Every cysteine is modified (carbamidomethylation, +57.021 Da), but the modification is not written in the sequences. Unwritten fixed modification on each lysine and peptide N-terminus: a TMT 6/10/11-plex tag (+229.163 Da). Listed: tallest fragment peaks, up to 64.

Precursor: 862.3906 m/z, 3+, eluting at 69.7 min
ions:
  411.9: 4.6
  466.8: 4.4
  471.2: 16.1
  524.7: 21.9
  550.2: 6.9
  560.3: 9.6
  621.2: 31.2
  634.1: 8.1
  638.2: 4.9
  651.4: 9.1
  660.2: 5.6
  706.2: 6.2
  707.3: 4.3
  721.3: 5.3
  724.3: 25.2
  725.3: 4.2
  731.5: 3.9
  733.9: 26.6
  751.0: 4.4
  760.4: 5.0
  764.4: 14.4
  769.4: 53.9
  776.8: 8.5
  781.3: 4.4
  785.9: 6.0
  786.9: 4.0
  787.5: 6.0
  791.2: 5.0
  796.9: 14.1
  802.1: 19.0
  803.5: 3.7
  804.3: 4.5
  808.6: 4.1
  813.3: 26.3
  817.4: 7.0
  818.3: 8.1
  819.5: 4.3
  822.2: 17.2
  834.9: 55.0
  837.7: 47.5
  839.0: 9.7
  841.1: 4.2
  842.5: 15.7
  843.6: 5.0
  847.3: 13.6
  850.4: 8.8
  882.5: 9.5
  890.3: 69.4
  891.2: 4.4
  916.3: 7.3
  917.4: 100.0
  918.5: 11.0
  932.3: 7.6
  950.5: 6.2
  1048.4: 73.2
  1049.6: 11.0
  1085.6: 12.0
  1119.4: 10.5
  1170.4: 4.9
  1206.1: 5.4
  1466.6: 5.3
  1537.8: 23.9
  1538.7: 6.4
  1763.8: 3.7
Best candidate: SAMDSPVPASM(ox)FAPEPSS(ph)PGAAR
Confidence in the match: probable, 95%
Also possible: nothing close
PTMs: oxidation on M11 and phosphorylation on S18; Chemical formula: C104[13C]4H171N27[15N]O39PS2; Calculated monoisotopic mass: 2584.1542 Da; Error: -1.6 ppm; Share of listed intensity explained: 63%; Bond coverage: 12 of 22; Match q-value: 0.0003; Organism: Homo sapiens; Observed mass: 2584.150 Da; Stretches of unproven order: S1-S5, P8-A9, S10-M11, P14-E15, P16-S17, P19-A21
Fragment matches: y8²⁺ at 411.9; y5 at 471.2; y10²⁺ at 524.7; y11²⁺ at 560.3; y6-NH3 or b16³⁺ at 621.2; b4 or y12²⁺ at 634.1; y6 at 638.2; b11-H2O²⁺ at 651.4; b11²⁺ at 660.2; b5 at 721.3; y8-H3PO4 at 724.3; b12²⁺ at 733.9; y14²⁺ at 751.0; b13-H2O²⁺ at 760.4; b13²⁺ at 769.4; y16-H3PO4²⁺ at 785.9; y8-H2O at 804.3; b6 at 818.3; y8 at 822.2; y16²⁺ at 834.9; b15²⁺ at 882.5; b7 at 917.4; b7 13C at 918.5; y10-H3PO4 at 950.5; y10 at 1048.4; b9 at 1085.6; y11 at 1119.4; b21²⁺ at 1170.4; b22²⁺ at 1206.1; b12 at 1466.6; b13 at 1537.8; b13 13C at 1538.7; b15 at 1763.8

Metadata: The sample is from Homo sapiens. The sample: strain: HEK293T; material: cells; extract: phosphopeptide enrichment (Fe-NTA); fraction: 5. Proteins were digested with trypsin. The instrument in this experiment was Orbitrap Fusion Lumos; ions were fragmented by CID. Fragment m/z values are accurate only to about 0.5.